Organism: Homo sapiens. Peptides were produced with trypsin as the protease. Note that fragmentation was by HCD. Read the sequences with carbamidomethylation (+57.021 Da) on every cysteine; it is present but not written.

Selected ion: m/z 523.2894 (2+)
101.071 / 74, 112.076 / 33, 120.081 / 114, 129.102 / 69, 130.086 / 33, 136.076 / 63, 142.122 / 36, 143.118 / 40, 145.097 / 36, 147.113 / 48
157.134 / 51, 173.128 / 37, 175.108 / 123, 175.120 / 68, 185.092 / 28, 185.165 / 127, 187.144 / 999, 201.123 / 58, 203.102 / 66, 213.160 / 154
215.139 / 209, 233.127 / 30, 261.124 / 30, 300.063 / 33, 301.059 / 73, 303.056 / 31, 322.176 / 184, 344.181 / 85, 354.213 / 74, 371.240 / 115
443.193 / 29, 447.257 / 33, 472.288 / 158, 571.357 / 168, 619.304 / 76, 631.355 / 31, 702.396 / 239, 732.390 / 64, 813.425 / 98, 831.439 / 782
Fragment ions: int(VT-CO) (173.13) | y1 (175.12) | a2 (187.14) | int(VT) (201.12) | b2 (215.14) | b3 (344.18) | y3-NH3 (354.21) | y3 (371.24) | y4 (472.29) | y5 (571.36) | y6 (702.40) | y7-H2O (813.43) | y7 (831.44)
Sequence: TIEMVTPVR [near certain]
Elemental formula: C45H80N12O14S
Source protein: Hydrocephalus-inducing protein homolog (HYDIN, Q4G0P3)
Residues: 4837-4845
Species: Homo sapiens
Order not fixed by the main ion series: T1-I2, P7-V8